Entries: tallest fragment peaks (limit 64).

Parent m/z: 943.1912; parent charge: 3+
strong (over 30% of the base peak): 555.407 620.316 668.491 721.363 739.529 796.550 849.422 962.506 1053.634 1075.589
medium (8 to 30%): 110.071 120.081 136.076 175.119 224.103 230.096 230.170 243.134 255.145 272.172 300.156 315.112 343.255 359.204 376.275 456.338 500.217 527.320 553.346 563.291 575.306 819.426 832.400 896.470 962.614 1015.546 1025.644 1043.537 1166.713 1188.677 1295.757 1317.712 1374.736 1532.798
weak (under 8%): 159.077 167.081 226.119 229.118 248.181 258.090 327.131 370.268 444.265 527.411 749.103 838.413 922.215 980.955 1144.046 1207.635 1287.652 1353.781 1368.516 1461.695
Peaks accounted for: 175.119 y1; 272.172 y2; 359.204 y3; 563.291 y5; 620.316 y6; 721.363 y7; 849.422 y8; 962.506 y9; 1075.589 y10; 1188.677 y11; 1317.712 y12; 1374.736 y13; 1532.798 y15; 343.255 b1; 456.338 b2; 555.407 b3; 668.491 b4; 739.529 b5; 796.550 b6; 1053.634 b8; 1166.713 b9; 1295.757 b10; 255.145 y2-NH3; 832.400 y8-NH3; 527.411 a3; 1025.644 a8; 159.077 int. GT; 226.119 int. AGP; 230.096 int. PC(cam)-CO; 243.134 int. LE; 258.090 int. PC(cam); 300.156 int. LEG; 315.112 int. GPC(cam); 500.217 int. PC(cam)LE; 120.081 immonium F; 230.170 tag ion
Likeliest peptide: (tmt)-LLVLAGPC(cam)LEGTGELLLQTGGFSPR, confident
Chemical formula: C124[13C]4H212N31[15N]O37S; Calculated monoisotopic mass: 2826.5516 Da; Precursor error: +0.0 ppm; Explained intensity: 79%; Bond coverage: 21 of 24; From protein: Microtubule associated protein 1S (MAP1S, A0ABI8ASN9); Location: 115-139; Organism: Felis catus; Residues whose order the peaks leave open: P7-C8, G11-T12, G21-F22

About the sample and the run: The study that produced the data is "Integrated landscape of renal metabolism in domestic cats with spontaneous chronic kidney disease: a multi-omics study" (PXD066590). organism=Felis catus. The sample: material: kidney medulla. The proteins were cleaved with trypsin. Acquisition instrument: Orbitrap Fusion Lumos.